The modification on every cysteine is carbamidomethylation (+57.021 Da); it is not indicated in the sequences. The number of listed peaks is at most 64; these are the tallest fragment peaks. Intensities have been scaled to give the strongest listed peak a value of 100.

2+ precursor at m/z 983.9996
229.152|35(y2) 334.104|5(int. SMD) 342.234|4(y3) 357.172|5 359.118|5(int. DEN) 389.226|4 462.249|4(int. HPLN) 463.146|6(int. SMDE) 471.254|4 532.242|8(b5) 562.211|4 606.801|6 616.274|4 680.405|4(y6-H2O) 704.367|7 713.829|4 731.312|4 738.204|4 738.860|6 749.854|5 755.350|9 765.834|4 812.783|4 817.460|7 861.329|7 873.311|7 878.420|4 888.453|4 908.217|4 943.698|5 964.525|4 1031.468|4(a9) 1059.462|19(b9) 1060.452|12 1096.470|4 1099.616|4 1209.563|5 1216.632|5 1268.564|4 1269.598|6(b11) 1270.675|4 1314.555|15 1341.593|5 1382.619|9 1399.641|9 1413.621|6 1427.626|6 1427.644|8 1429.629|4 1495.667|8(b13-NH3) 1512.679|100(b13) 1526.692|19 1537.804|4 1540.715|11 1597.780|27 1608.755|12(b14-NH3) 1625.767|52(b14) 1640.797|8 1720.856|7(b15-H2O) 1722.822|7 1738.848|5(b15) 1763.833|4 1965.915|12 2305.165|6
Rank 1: VVSMDENFHPLNELIPL (85%) / anything else (15%)
Elemental formula: C89H139N21O27S
Calculated monoisotopic mass: 1965.9870 Da
Share of listed intensity explained: 48%
Bonds covered: 6 of 16
Organism: Homo sapiens
Precursor neutral mass: 1965.985 Da
Specificity: one end was not made by the enzyme

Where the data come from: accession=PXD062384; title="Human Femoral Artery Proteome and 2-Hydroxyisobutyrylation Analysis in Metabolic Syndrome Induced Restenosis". The origin of the sample is Homo sapiens. The enzyme used for digestion was trypsin. These spectra were measured on timsTOF Pro. Where isotope peaks gave a fragment's charge, it was converted to its singly charged m/z.